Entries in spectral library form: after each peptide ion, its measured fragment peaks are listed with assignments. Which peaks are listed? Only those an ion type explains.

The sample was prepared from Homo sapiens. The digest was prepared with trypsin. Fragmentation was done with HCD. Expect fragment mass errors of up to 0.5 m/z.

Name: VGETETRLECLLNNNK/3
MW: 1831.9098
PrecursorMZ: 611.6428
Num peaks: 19
244.2 19 y2-17
258.1 8 a3
261.2 35 y2
286.2 17 b3
358.2 16 y3-17 or y6^2+
369.2 12 b4-18
375.3 28 y3
472.3 20 y4-17
489.3 48 y4
602.4 33 y5
603.3 9 y5 iso1
659.4 21 y11^2+
715.5 15 y6
724.1 8 y12^2+
774.4 39 y13^2+
818.5 24 y7
838.9 19 y14^2+
867.5 100 y15^2+
1060.6 11 y9
ID confidence: high

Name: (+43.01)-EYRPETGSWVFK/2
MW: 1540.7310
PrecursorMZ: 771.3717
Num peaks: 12
276.2 24 y2-18
294.2 100 y2
393.3 20 y3
413.2 36 y7^2+
492.3 18 b3
685.4 12 y11^2+
718.4 10 b5
876.4 17 b7
945.5 21 b8-18
963.5 76 b8
1050.6 18 y9
1149.5 48 b9
ID confidence: fairly high

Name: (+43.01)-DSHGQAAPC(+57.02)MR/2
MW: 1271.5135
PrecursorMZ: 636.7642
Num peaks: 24
306.2 3 y2
355.1 12 a3
365.2 6 b3-18
383.2 13 b3
440.1 9 b4
514.2 12 y9^2+
546.3 13 y4-17
551.1 3 b5-17
557.9 6 y10^2+
563.4 36 y4
564.3 3 y4 iso1
568.2 15 b5
622.3 3 b6-17
634.3 25 y5
639.4 14 b6
692.3 2 b7-18
705.4 35 y6
710.3 10 b7
816.4 5 y7-17
833.5 21 y7
834.5 3 y7 iso1
873.4 7 y8-17
890.5 100 y8
1027.5 2 y9
ID confidence: fairly high

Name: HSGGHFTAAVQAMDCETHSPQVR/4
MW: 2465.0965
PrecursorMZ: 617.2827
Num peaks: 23
225.1 31 b2
238.6 22 b5^2+
312.2 19 b6^2+
339.2 18 b4
389.2 38 b12^3+
398.2 43 b8^2+
433.7 43 b9^2+
448.3 22 a5
458.2 13 b5-18
476.3 65 b5
477.2 27 b5 iso1
483.2 8 b10^2+
499.3 73 y4
586.4 100 y5
587.4 46 y5 iso1
687.3 12 y12^2+
723.5 44 y6
824.5 30 y7
825.5 16 y7 iso1
866.4 22 b9
965.5 11 b10
1056.5 15 y9
1171.5 20 y10
ID confidence: high